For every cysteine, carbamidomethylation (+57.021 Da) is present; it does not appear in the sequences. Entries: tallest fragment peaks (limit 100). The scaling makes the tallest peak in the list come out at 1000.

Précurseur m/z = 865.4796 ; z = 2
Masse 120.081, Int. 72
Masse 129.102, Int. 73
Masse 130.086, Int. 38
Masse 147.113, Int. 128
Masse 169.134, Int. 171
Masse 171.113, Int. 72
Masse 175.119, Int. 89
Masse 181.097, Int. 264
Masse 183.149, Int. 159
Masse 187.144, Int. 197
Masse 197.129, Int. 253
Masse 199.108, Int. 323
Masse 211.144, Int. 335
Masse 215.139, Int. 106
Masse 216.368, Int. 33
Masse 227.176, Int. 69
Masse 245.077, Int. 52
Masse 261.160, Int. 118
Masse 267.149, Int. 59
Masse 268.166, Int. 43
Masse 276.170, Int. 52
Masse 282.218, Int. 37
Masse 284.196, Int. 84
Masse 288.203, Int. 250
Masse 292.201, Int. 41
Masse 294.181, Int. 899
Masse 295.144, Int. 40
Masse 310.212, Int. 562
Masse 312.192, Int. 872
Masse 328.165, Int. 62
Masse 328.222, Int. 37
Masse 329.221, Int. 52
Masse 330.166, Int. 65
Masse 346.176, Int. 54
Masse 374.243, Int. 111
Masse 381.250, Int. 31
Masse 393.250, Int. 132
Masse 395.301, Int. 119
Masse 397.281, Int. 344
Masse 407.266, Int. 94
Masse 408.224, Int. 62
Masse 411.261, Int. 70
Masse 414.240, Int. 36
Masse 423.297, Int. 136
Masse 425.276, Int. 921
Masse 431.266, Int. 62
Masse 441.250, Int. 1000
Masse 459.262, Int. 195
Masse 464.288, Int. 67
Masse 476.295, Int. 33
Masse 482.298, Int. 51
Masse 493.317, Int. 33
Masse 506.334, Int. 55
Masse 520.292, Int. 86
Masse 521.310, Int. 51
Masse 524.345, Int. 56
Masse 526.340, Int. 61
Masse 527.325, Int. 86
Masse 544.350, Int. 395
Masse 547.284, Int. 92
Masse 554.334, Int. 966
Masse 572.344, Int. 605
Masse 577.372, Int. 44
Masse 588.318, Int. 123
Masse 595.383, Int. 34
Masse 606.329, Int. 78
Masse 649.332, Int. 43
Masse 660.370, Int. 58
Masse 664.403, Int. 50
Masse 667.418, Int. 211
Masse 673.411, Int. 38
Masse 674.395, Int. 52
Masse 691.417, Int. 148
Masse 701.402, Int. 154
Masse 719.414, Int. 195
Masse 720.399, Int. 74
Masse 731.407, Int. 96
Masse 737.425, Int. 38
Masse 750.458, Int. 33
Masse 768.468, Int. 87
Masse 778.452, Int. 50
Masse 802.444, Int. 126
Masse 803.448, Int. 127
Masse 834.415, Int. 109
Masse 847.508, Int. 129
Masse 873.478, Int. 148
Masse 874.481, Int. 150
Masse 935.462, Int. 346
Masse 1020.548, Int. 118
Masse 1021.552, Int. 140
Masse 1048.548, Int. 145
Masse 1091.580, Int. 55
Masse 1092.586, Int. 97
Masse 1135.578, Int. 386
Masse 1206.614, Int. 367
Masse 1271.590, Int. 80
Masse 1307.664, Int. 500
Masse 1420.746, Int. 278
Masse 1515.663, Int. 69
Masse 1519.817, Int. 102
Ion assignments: 175.119 [y1], 183.149 [a2], 211.144 [b2], 282.218 [a3], 288.203 [y2], 292.201 [b3-18], 310.212 [b3], 395.301 [a4], 411.261 [internal PVLT], 423.297 [b4], 482.298 [internal PVLTA], 506.334 [b5-18], 520.292 [y4], 524.345 [b5], 577.372 [b6-18], 595.383 [b6], 649.332 [y5], 664.403 [b7-18], 834.415 [y7], 935.462 [y8], 1048.548 [y9], 1135.578 [y10], 1206.614 [y11], 1307.664 [y12], 1420.746 [y13], 1519.817 [y14]
Possible peptides:
  LPVLTASITNAETMLR - 99%
PTMs: none
Theoretical neutral mass: 1728.9444 Da
Matched intensity: 27%
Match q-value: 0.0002

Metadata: Sample origin: Segatella baroniae B14. Conditions of this sample: strain: B14; material: cells; medium: M2-B. The protease here was trypsin. The measurements used Q Exactive HF as the mass spectrometer and HCD for fragmentation.